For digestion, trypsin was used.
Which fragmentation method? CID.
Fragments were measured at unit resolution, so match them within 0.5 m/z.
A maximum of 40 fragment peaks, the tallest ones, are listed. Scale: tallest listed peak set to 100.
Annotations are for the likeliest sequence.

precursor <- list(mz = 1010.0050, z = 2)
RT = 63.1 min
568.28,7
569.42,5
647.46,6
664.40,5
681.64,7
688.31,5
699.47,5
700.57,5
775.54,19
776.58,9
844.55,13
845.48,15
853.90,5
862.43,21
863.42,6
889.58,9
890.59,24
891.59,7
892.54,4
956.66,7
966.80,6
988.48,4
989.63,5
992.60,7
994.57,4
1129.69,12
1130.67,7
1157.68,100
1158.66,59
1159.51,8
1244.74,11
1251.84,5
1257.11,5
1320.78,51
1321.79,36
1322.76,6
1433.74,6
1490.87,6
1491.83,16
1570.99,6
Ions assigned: 775.54: y7 | 890.59: y8 +D | 989.63: y9 +V | 1157.68: y11 +PA | 1320.78: y12 +Y | 1433.74: y13 +I | 1490.87: y14 +G | 699.47: b7 | 862.43: b8 +Y | 1129.69: b11 +PAV | 1244.74: b12 +D | 568.28: b6-H2O | 844.55: b8-H2O | 845.48: b8-NH3 | 776.58: y7 13C | 863.42: b8 13C | 891.59: y8 13C | 1130.67: b11 13C | 1158.66: y11 13C | 1321.79: y12 13C
Best match: EIASQGIYPAVDPLDSTSR, 0.90
Molecular formula: C87H139N23O32
Calculated mass: 2017.9956 Da
Share of listed intensity explained: 77%
Cleavages seen: 7 of 18
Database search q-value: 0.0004
From protein: ATP synthase subunit beta (atpD, A0A1M6BYC6)
Position in protein: 329-347
Protein's organism: Butyrivibrio fibrisolvens
Precursor neutral mass: 2017.995 Da
Order not shown by the fragments: E1-Q5, P9-A10, P13-R19